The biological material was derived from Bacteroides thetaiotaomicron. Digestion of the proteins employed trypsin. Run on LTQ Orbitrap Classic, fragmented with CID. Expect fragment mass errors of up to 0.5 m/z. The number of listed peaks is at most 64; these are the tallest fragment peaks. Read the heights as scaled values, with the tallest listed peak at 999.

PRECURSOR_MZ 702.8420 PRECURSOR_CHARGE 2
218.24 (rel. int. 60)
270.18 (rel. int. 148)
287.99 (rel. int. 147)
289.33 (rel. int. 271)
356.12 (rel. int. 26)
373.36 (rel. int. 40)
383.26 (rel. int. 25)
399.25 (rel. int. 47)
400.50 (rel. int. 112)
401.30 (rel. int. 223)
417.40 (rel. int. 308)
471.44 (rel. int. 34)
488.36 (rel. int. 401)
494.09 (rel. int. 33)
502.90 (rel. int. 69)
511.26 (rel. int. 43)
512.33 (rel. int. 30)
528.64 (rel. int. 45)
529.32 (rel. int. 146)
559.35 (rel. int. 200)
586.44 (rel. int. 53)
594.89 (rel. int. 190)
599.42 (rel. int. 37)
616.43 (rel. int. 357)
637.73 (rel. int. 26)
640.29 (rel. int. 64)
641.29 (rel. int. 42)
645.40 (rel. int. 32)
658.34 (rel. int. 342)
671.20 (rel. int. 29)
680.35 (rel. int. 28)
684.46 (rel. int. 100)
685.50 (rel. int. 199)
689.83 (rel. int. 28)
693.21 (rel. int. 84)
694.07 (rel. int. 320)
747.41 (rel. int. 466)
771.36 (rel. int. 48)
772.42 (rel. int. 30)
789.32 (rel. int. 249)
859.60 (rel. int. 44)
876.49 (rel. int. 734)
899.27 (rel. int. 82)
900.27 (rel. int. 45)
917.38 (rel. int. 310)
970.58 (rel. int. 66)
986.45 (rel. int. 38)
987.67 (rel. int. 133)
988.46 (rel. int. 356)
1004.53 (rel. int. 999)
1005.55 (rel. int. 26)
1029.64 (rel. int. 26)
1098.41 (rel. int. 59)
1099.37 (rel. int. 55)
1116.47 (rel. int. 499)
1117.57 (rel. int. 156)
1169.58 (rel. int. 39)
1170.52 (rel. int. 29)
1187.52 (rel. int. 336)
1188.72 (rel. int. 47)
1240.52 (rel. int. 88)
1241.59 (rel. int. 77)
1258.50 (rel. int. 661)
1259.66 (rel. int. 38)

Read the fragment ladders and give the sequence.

Precursor m/z = 702.8420, charge = 2+, neutral mass = 1403.669 Da.

The y series goes from the C-terminus, and its starting value is water plus a proton (19.018):
y2 218.24: +199.22 = possibly A + K/Q (order not shown)
y3 289.33: +71.09 = A
y4 417.40: +128.07 = K/Q
y5 488.36: +70.96 = A
y6 616.43: +128.07 = K/Q
y7 747.41: +130.98 = M
y8 876.49: +129.08 = E
y9 1004.53: +128.04 = K/Q
From the last y ion to the whole peptide (MH+): 400.15 = an unread stretch

Reading from the N-terminal end, the b series starts at a proton (1.007):
b? 287.99: +286.98 = possibly M + R, or T + W (order not shown)
b? 401.30: +113.31 = L/I
b? 529.32: +128.02 = K/Q
b? 658.34: +129.02 = E
b? 789.32: +130.98 = M
b? 917.38: +128.06 = K/Q
b? 988.46: +71.08 = A
b? 1116.47: +128.01 = K/Q
b? 1187.52: +71.05 = A
b? 1258.50: +70.98 = A
How far from the last b ion to MH+ minus water? 128.17 = K/Q

So far the sequence reads (286.98 Da)L(K/Q)EM(K/Q)A(K/Q)AA(K/Q), with masses in place of the unread parts. Leu and Ile weigh the same, so both are written L.

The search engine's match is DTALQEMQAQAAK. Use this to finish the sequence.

286.98: DTA, 287.112 by calculation
Its calculated mass is 1403.671 Da, and the precursor gives 1403.669.

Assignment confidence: 0.99
Assigned peaks:
y9 1004.53
y8 876.49
b12 1258.50
b10 1116.47
y7 747.41
y5 488.36
y6 616.43
b9 988.46
b6 658.34
b11 1187.52
precursor-H2O++ 694.07
b8 917.38
y4 417.40
y3 289.33
b7 789.32
b4 401.30
y10++ 559.35
y11++ 594.89
b3-H2O 270.18
b3 287.99
b5 529.32
b12-H2O 1240.52
b8-H2O 899.27
y9++ 502.90
b9-H2O 970.58
b6-H2O 640.29
y2 218.24
b10-H2O 1098.41
b7-H2O 771.36
y4-H2O 399.25
b5-H2O 511.26
a4 373.36
b11-H2O 1169.58
b12 iso1 1259.66
y9-H2O 986.45
y6-NH3 599.42
y12++ 645.40
y9 iso1 1005.55
b4-H2O 383.26